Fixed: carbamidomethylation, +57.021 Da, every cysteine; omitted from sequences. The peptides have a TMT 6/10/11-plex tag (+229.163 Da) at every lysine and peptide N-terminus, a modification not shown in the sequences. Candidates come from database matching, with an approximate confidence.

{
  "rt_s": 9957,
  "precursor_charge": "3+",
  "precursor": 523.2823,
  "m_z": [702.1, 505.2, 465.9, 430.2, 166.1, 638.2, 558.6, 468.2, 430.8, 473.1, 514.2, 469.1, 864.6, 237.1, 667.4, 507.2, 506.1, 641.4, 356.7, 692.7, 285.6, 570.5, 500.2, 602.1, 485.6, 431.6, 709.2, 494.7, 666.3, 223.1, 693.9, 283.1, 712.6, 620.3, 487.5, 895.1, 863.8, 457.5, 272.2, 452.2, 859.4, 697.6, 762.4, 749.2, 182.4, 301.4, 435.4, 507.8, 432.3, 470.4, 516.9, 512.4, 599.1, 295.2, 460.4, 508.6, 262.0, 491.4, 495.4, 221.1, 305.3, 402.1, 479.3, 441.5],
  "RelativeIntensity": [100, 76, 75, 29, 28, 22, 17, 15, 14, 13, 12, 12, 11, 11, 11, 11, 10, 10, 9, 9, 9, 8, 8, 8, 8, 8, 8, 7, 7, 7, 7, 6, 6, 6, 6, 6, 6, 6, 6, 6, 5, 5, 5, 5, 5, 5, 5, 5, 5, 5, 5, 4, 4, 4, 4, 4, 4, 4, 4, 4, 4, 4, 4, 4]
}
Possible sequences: {"NLLAAFAGESQAF": "90%"}
Modified residues: only the fixed ones
Formula: C69[13C]4H111N16[15N]O21
Observed mass: 1566.825 Da
Termini: one end was not made by the enzyme
Residues whose order the peaks leave open: N1-L3, G8-E9, S10-Q11
Fragment annotation:
| m/z | ion |
|---|---|
| 166.1 | y1 |
| 237.1 | y2 |
| 430.2 | b6^2+ |
| 452.2 | y4 |
| 465.9 | b7^2+ |
| 558.6 | b9^2+ |
| 570.5 | b3 |
| 638.2 | y6 |
| 641.4 | b4 |
| 702.1 | b12^2+ |
| 709.2 | y7 |
| 712.6 | b5 |
| 859.4 | b6 |

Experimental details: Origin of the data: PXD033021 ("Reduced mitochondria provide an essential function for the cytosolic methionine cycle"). Sample source (organism): Paratrimastix pyriformis. Sample conditions: material: cells; tmt channels: differential centrifugation subcellular fractions (LOPIT). Digestion: trypsin. Fragmentation: CID; instrument: Orbitrap Fusion. Low-resolution MS/MS; allow 0.5 m/z on fragment masses.